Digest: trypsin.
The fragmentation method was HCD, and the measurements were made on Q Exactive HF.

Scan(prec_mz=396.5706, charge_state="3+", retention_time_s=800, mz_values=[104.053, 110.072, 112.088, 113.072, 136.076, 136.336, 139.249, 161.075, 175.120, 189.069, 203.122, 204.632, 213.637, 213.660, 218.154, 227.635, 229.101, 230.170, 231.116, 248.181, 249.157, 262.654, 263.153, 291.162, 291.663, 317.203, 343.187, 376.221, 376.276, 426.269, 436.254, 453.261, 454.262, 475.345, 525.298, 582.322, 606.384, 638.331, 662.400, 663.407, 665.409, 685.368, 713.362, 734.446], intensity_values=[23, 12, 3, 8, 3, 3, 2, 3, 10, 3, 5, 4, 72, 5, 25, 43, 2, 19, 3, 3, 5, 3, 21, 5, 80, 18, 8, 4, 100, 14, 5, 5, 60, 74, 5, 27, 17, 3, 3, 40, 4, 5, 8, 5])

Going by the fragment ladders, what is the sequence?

The precursor has m/z 396.5706 and charge 3+, which gives a neutral mass of 1186.690 Da.

For the y series, read from the C-terminus and start from water plus a proton (19.018):
y1 376.276: +357.258 = K(+229.16)
y2 475.345: +99.069 = V
y3 606.384: +131.039 = M
y4 663.407: +57.023 = G
y5 734.446: +71.039 = A
Between the last y ion and the whole peptide (MH+): 453.25 = a gap (could be H + S, after taking off the terminal +229.16, in either order)

b series read N-terminus first; origin at a proton (1.007):
b1 317.203: +316.196 = S with the terminal +229.16
b2 454.262: +137.059 = H
b3 525.298: +71.036 = A
b4 582.322: +57.024 = G
b5 713.362: +131.040 = M
Gap from the last b ion to MH+ - H2O: 456.32 = a gap (could be K(+229.16) + V, in either order)

The peptide in the match is (tmt)-SHAGMVK(tmt), at 1186.690 Da by calculation.

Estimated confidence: 0.99
What each peak is: 104.053 (Imm-M), 110.072 (Imm-H), 161.075 (internal GM-28), 189.069 (internal GM), 203.122 (internal MV-28), 227.635 (b2(2+)), 230.170 (intact tag), 231.116 (internal MV), 263.153 (b3(2+)), 291.663 (b4(2+)), 317.203 (b1), 376.276 (y1), 426.269 (a2), 436.254 (y6(2+)), 454.262 (b2), 475.345 (y2), 525.298 (b3), 582.322 (b4), 606.384 (y3), 663.407 (y4), 685.368 (a5), 713.362 (b5), 734.446 (y5)